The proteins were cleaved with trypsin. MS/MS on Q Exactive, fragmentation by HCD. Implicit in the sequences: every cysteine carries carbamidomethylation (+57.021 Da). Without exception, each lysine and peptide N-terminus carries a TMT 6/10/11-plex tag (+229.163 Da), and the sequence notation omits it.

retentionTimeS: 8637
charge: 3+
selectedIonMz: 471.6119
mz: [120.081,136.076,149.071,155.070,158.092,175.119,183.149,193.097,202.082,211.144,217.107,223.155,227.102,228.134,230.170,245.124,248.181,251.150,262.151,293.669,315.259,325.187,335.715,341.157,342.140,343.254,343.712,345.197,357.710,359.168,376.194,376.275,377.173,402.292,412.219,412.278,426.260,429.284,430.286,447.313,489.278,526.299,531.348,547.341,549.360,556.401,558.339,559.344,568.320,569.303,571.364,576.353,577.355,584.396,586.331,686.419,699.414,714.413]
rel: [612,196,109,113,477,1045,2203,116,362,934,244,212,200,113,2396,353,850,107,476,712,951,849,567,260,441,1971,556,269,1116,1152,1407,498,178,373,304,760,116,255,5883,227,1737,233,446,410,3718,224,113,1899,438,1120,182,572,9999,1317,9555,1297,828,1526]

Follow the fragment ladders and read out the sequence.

At charge 3+, a precursor m/z of 471.6119 gives a neutral mass of 1411.814 Da.

y ions: C-terminus first, starting mass water plus a proton (19.018):
y1 175.119: +156.101 = R
y2 262.151: +87.032 = S
y3 376.194: +114.043 = N
y4 489.278: +113.084 = L/I
y5 586.331: +97.053 = P
y6 699.414: +113.083 = L/I
Spacing between the final y ion and MH+: 713.41 = an unresolved gap

The b series is read from the N-terminus and starts from a proton (1.007):
b1 343.254: +342.247 = L/I with the terminal +229.16
b2 430.286: +87.032 = S
b3 577.355: +147.069 = F
b4 714.413: +137.058 = H

Answer: the peptide is ISFHLPINSR, with calculated mass 1411.814 Da. The ladders do not distinguish L from I.

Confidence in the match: 0.99
Fragment annotation: imm(F) (120.081), y1-NH3+ (158.092), y1+ (175.119), internal LP-CO (183.149), internal NS (202.082), internal LP (211.144), internal HL-CO (223.155), internal IN (228.134), intact tag (230.170), y2-NH3+ (245.124), internal HL (251.150), y2+ (262.151), y5++ (293.669), a1+ (315.259), internal PIN (325.187), b1+ (343.254), b4++ (357.710), y3-NH3+ (359.168), y3+ (376.194), a2+ (402.292), internal PINS (412.219), b2-H2O+ (412.278), b2+ (430.286), y4+ (489.278), a3+ (549.360), b3-H2O+ (559.344), y5-H2O+ (568.320), y5-NH3+ (569.303), b3+ (577.355), y5+ (586.331), a4+ (686.419), y6+ (699.414), b4+ (714.413)